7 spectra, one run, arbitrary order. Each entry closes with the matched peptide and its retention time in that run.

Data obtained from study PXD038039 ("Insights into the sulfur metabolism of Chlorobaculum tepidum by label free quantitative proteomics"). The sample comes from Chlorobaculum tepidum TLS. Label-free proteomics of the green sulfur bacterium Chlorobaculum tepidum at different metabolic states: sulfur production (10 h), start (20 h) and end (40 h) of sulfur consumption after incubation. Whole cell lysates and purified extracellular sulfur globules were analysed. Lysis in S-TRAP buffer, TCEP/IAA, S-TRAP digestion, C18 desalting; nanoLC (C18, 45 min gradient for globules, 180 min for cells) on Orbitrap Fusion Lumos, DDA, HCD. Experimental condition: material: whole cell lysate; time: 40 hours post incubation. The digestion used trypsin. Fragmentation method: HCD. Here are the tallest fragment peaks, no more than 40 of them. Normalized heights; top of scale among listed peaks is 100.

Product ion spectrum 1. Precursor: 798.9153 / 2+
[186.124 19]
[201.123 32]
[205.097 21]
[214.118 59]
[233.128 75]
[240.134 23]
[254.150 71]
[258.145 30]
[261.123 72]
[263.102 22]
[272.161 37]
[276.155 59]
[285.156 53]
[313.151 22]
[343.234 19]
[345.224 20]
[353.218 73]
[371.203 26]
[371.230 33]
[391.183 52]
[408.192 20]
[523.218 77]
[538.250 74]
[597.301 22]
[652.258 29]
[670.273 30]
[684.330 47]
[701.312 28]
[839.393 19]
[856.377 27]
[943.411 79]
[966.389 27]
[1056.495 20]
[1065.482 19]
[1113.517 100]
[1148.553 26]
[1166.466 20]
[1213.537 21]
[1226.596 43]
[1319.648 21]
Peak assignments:
  371.203 y3 +SHK
  597.301 y5 +PE
  684.330 y6 +S
  856.377 y8 +GD
  943.411 y9 +S
  1056.495 y10 +I
  1113.517 y11 +G
  1226.596 y12 +I
  272.161 b3 +GIT
  371.230 b4 +V
  254.150 b3-H2O
  353.218 b4-H2O
  343.234 a4
  240.134 GIS-H2O internal
  258.145 GIS internal
Proposed peptide: GITVIGISGDSPESHK, 99%
Eluted at 94.8 min

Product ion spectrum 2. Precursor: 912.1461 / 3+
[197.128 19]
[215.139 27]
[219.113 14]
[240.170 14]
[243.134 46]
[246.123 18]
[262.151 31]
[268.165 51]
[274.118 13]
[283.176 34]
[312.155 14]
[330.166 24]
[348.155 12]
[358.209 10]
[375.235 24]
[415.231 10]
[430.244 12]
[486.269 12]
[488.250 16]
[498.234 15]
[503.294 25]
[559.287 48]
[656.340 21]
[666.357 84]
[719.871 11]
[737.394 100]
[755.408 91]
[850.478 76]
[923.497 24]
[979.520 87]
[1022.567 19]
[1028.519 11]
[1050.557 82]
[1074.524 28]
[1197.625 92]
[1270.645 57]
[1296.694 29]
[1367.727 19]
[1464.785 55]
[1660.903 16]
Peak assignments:
  262.151 y2 +SR
  375.235 y3 +L
  503.294 y4 +Q
  666.357 y5 +Y
  737.394 y6 +A
  850.478 y7 +L
  979.520 y8 +E
  1050.557 y9 +A
  1197.625 y10 +F
  1296.694 y11 +V
  1367.727 y12 +A
  1464.785 y13 +P
  1660.903 y15 +PV
  243.134 b2 +LE
  330.166 b3 +S
  1074.524 b9
  1270.645 b11 +PV
  719.871 b13++ +PA
  358.209 y3-NH3
  486.269 y4-NH3
  312.155 b3-H2O
  498.234 b4-H2O
  215.139 a2
  197.128 PV internal
  219.113 FA internal
  246.123 SW-CO internal
  268.165 VPA internal
  274.118 SW internal
  283.176 PGK internal
  348.155 FAE internal
  415.231 PAVF internal
  430.244 PGKF internal
  559.287 PGKFE internal
  656.340 PGKFEP internal
Proposed peptide: LESWPGKFEPVPAVFAELAYQLSR, 99%
Eluted at 190.9 min

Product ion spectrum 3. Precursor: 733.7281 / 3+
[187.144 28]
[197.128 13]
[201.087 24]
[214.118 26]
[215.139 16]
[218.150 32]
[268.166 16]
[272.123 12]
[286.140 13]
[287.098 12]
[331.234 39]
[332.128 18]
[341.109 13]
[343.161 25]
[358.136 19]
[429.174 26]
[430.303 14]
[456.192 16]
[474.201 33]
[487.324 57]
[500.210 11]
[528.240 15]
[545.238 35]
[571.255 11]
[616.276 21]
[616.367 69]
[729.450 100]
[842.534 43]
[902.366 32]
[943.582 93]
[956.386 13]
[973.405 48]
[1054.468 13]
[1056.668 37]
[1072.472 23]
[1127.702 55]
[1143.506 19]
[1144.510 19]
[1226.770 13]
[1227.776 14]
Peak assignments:
  218.150 y2 +AK
  331.234 y3 +L
  430.303 y4 +V
  487.324 y5 +G
  616.367 y6 +E
  729.450 y7 +L
  842.534 y8 +L
  943.582 y9 +T
  1056.668 y10 +I
  1127.702 y11 +A
  1226.770 y12 +V
  214.118 b3 +AAA
  343.161 b4 +E
  474.201 b5 +M
  545.238 b6 +A
  616.276 b7 +A
  902.366 b10 +GND
  973.405 b11 +A
  1072.472 b12 +V
  1143.506 b13 +A
  456.192 b5-H2O
  956.386 b11-NH3
  1054.468 b12-H2O
  187.144 IT-CO internal
  197.128 IT-H2O internal
  201.087 AE internal
  215.139 IT internal
  272.123 AAE internal
  286.140 DAV internal
  287.098 GND internal
  332.128 AEM internal
  358.136 AGND internal
  1144.510 b13 isotope
  1227.776 y12 isotope
Proposed peptide: AAAEMAAGNDAVAITLLEGVLAK, 99%
Eluted at 183.0 min

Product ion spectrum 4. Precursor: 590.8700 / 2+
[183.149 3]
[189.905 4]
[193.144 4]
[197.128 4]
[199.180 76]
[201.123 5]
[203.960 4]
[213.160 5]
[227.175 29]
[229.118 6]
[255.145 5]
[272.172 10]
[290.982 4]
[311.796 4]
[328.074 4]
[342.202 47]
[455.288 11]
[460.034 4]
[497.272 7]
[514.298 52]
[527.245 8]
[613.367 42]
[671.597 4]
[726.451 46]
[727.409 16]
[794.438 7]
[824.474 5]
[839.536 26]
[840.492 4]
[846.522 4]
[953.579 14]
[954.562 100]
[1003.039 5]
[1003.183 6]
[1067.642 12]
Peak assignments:
  514.298 y4
  613.367 y5 +V
  726.451 y6 +L
  839.536 y7 +L
  954.562 y8 +D
  1067.642 y9 +I
  227.175 b2 +II
  342.202 b3 +D
  455.288 b4 +L
  497.272 y4-NH3
  199.180 a2
  197.128 VP internal
  201.123 ID-CO internal
  213.160 LV internal
  229.118 ID internal
Proposed peptide: IIDLLVPLER, 99%
Eluted at 161.2 min

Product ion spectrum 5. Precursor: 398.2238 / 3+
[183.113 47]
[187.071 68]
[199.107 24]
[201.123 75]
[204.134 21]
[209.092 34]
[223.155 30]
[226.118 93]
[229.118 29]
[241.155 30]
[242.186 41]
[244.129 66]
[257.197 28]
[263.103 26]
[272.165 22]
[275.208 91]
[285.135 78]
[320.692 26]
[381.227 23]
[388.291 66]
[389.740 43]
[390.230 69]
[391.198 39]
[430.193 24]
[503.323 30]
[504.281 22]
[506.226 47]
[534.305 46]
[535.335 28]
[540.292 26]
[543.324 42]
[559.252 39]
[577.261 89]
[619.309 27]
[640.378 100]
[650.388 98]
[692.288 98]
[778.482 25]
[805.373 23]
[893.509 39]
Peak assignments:
  275.208 y2 +KK
  388.291 y3 +I
  503.323 y4 +D
  650.388 y5 +F
  778.482 y6 +K
  893.509 y7 +D
  540.292 y9++ +DA
  229.118 b2 +ID
  805.373 b7
  257.197 y2-H2O
  201.123 a2
  391.198 DKF internal
  430.193 DADK internal
  504.281 KFDI internal
  506.226 DKFD internal
Proposed peptide: IDADKFDIKK, 99%
Eluted at 65.2 min

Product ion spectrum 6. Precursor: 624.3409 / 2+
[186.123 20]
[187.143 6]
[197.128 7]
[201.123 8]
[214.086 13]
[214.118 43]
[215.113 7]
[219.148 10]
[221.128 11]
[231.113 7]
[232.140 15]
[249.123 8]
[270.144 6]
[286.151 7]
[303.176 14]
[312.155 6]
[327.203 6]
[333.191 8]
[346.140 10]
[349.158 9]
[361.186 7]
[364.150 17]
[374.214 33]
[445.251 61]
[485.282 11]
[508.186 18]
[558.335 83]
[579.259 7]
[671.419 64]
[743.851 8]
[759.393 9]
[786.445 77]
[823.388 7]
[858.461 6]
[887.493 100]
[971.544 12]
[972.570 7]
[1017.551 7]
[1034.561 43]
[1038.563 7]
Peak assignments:
  303.176 y2 +QR
  374.214 y3 +A
  558.335 y5 +AL
  671.419 y6 +L
  364.150 b3 +EAY
  286.151 y2-NH3
  346.140 b3-H2O
  327.203 VNL internal
Proposed peptide: EAYVNLALAQR, 95%
Eluted at 157.7 min

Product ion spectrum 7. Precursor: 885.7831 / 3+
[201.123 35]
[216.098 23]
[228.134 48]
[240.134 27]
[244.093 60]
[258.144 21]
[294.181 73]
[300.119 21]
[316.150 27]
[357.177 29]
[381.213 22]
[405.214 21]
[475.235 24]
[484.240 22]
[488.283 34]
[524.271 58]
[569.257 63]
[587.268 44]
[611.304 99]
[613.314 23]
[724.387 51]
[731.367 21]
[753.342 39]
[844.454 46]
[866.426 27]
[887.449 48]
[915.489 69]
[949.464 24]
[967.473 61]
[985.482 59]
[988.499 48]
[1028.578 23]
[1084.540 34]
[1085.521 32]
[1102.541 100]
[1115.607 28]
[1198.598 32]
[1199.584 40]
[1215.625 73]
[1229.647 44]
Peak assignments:
  294.181 y2 +FK
  524.271 y4 +TE
  611.304 y5 +S
  724.387 y6 +L
  887.449 y7 +Y
  988.499 y8 +T
  1102.541 y9 +N
  1215.625 y10 +L
  587.268 b5
  985.482 b9
  1199.584 b11 +VD
  405.214 y3-H2O
  1085.521 y9-NH3
  1198.598 y10-NH3
  569.257 b5-H2O
  753.342 b7-H2O
  866.426 b8-H2O
  967.473 b9-H2O
  484.240 b9-H2O++
  201.123 SL internal
  216.098 NT internal
  228.134 LN internal
  240.134 EK-H2O internal
  244.093 DQ internal
  258.144 EK internal
  316.150 TVD internal
  357.177 DQL internal
  613.314 PSLTVD internal
Proposed peptide: EAEKEPSLTVDQLLNTYLSTEFK, 99%
Eluted at 177.1 min